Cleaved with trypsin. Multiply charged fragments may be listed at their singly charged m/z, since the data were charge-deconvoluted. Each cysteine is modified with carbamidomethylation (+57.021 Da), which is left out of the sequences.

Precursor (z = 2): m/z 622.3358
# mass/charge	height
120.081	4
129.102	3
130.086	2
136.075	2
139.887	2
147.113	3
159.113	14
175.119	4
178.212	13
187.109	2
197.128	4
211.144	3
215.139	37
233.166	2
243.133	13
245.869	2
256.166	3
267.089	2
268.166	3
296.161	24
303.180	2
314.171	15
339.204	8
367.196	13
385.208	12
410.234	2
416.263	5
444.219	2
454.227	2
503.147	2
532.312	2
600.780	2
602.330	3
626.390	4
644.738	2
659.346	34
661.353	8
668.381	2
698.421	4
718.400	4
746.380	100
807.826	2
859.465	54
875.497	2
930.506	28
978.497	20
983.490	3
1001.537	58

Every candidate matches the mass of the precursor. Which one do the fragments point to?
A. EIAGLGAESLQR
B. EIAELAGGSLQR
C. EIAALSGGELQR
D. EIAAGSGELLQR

C
The number of matched b and y ions is 7 for A, 7 for B, 12 for C and 9 for D.

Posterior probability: 0.99
Interpreted peaks:
175.119 y1
303.180 y2
416.263 y3
602.330 y5
659.346 y6
746.380 y7
859.465 y8
930.506 y9
1001.537 y10
243.133 b2
314.171 b3
385.208 b4
296.161 b3-H2O
367.196 b4-H2O
215.139 a2
256.166 internal-IAA